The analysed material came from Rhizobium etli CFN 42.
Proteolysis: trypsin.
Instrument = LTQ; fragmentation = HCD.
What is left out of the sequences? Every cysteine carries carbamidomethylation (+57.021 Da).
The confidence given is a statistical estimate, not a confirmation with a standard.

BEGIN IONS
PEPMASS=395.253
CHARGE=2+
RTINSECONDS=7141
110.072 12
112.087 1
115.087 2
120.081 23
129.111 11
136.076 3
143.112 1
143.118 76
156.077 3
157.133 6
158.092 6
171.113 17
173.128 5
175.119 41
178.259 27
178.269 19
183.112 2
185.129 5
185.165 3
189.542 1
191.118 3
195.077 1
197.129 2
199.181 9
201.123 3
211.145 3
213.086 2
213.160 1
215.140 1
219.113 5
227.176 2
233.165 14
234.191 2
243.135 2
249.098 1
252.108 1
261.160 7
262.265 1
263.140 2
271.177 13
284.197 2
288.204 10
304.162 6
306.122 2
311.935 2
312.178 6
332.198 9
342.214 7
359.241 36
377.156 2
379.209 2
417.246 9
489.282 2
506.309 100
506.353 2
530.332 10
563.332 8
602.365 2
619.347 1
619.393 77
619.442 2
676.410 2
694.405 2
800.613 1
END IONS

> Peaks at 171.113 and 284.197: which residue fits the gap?
The spacing comes out at 113.084. That corresponds to leucine or isoleucine (L/I), residue mass 113.084.

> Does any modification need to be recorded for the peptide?
None to report.

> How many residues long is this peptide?
The peptide has 7 residues.

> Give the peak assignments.
y1+ +R at 175.119; y2+ +L at 288.204; y3+ +A at 359.241; y4+ +F at 506.309; y5+ +I at 619.393; b2+ +GI at 171.113; b3+ +I at 284.197; y1-NH3+ at 158.092; y2-NH3+ at 271.177; y3-NH3+ at 342.214; y4-NH3+ at 489.282; y5-NH3+ at 602.365; a2+ at 143.118; internal-AL-CO at 157.133; internal-AL at 185.129; internal-FA-CO at 191.118; internal-II-CO at 199.181; internal-FA at 219.113; internal-II at 227.176; internal-IF-CO at 233.165; internal-IF at 261.160; internal-IFA at 332.198; imm(R-NH3) at 112.087; imm(F) at 120.081

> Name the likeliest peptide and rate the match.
{"GIIFALR": "high, 98%"}